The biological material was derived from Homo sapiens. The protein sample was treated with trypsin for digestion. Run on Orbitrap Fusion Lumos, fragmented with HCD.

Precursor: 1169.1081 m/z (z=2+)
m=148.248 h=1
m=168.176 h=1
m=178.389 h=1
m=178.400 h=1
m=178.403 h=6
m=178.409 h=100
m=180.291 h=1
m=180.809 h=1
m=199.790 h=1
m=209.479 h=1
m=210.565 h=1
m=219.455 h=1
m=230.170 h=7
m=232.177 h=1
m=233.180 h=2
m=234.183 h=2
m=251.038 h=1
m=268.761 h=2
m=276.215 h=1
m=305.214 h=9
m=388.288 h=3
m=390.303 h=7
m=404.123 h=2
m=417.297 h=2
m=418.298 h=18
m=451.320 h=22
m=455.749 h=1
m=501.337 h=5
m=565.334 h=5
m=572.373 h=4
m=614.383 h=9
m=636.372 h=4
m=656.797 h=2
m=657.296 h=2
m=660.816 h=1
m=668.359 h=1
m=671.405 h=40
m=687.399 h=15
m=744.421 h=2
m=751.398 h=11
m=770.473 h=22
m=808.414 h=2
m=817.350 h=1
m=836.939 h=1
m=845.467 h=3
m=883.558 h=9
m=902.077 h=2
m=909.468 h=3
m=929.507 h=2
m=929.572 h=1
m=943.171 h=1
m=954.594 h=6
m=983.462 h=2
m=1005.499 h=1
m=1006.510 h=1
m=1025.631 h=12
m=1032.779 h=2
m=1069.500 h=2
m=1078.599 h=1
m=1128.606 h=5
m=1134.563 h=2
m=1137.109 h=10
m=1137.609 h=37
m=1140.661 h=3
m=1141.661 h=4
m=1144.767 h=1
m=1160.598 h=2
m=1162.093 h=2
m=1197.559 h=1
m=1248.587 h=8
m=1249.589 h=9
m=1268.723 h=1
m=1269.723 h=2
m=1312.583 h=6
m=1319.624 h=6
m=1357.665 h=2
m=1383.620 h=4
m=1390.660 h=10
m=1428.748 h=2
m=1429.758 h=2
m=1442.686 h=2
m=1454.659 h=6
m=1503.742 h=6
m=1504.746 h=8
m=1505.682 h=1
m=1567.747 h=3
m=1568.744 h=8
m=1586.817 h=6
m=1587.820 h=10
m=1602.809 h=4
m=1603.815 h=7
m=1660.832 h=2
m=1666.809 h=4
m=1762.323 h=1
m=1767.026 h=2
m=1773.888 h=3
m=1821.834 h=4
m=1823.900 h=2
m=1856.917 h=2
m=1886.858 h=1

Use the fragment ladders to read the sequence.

The precursor is at m/z 1169.1081, its charge is 2+, and its neutral mass is 2336.202 Da.

y series, read from the C-terminus, starting from water plus a proton (19.018):
y1 451.320: +432.302 = K(+304.21)
y2 614.383: +163.063 = Y
y3 671.405: +57.022 = G
y4 770.473: +99.068 = V
y5 883.558: +113.085 = L/I
y6 954.594: +71.036 = A
y7 1025.631: +71.037 = A
y8 1140.661: +115.030 = D
y9 1268.723: +128.062 = Q
y10 1428.748: +160.025 = C(+57.02)
y12 1586.817: +158.069 = a gap, perhaps A + S, or G + T
Beyond the last y ion, up to the whole peptide (MH+): 750.39 = residues left unassigned

b ladder (N-terminus first), start = proton (1.007):
b1 418.298: +417.291 = L/I with the terminal +304.21
b2 565.334: +147.036 = M(+15.99)
b3 636.372: +71.038 = A
b4 751.398: +115.026 = D
b5 808.414: +57.016 = G
b6 909.468: +101.054 = T
b7 1069.500: +160.032 = C(+57.02)
b8 1197.559: +128.059 = Q
b9 1312.583: +115.024 = D
b10 1383.620: +71.037 = A
b11 1454.659: +71.039 = A
b12 1567.747: +113.088 = L/I
b13 1666.809: +99.062 = V
Taking water and the last b ion from MH+ leaves 652.39 = residues left unassigned

The sequence assigned to this spectrum is (tmtpro)-LM(ox)ADGTC(cam)QDAAIVGYK(tmtpro), and its computed mass is 2336.200 Da. The ladders do not distinguish L from I.

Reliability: 0.99
Ion assignments: 305.214 whole tag | 390.303 a1 | 404.123 internal C(cam)QD | 418.298 b1 | 451.320 y1 | 501.337 b2-CH4SO | 565.334 b2 | 572.373 b3-CH4SO | 614.383 y2 | 636.372 b3 | 671.405 y3 | 687.399 b4-CH4SO | 744.421 b5-CH4SO | 751.398 b4 | 770.473 y4 | 808.414 b5 | 845.467 b6-CH4SO | 883.558 y5 | 909.468 b6 | 954.594 y6 | 1005.499 b7-CH4SO | 1006.510 b7-CH4SO isotope | 1025.631 y7 | 1069.500 b7 | 1137.109 parent-CH4SO++ | 1140.661 y8 | 1141.661 y8 isotope | 1160.598 parent-NH3++ | 1197.559 b8 | 1248.587 b9-CH4SO | 1249.589 b9-CH4SO isotope | 1268.723 y9 | 1269.723 y9 isotope | 1312.583 b9 | 1319.624 b10-CH4SO | 1383.620 b10 | 1390.660 b11-CH4SO | 1428.748 y10 | 1429.758 y10 isotope | 1454.659 b11 | 1503.742 b12-CH4SO | 1504.746 b12-CH4SO isotope | 1567.747 b12 | 1586.817 y12 | 1587.820 y12 isotope | 1602.809 b13-CH4SO | 1603.815 b13-CH4SO isotope | 1666.809 b13